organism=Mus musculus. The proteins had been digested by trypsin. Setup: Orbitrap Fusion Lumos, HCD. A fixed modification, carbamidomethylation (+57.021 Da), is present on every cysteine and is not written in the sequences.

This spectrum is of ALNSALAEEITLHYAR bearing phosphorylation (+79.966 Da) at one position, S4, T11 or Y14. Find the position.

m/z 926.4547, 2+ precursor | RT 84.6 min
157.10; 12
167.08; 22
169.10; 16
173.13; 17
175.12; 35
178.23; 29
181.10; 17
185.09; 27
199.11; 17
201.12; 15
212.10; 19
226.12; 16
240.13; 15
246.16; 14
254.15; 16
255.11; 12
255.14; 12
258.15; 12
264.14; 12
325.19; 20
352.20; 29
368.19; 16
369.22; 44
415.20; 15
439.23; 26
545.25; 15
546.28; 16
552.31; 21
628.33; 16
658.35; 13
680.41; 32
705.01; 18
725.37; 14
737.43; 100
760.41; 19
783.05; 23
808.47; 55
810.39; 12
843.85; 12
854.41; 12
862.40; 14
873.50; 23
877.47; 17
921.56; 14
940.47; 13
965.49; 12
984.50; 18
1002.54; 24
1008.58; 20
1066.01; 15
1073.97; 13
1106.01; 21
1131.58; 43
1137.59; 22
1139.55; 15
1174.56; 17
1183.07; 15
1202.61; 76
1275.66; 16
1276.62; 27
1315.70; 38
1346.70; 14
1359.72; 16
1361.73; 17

The answer is S4, corresponding to ALNS(ph)ALAEEITLHYAR. Looking at y9 at 1131.58, y10 at 1202.61 and y11 at 1315.70, the match is with S4, not with T11. What is seen for y9 at 1131.58, y10 at 1202.61 and y11 at 1315.70 fits S4 and does not fit Y14.

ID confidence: 99%
Peak assignments: 1202.61 = y10; 1131.58 = y9; 1315.70 = y11; 175.12 = y1; 352.20 = TLH internal; 439.23 = b5-H3PO4; 1002.54 = y8; 873.50 = y7; 552.31 = b6-H3PO4; 760.41 = y6; 546.28 = y4; 246.16 = y2; 658.35 = y11++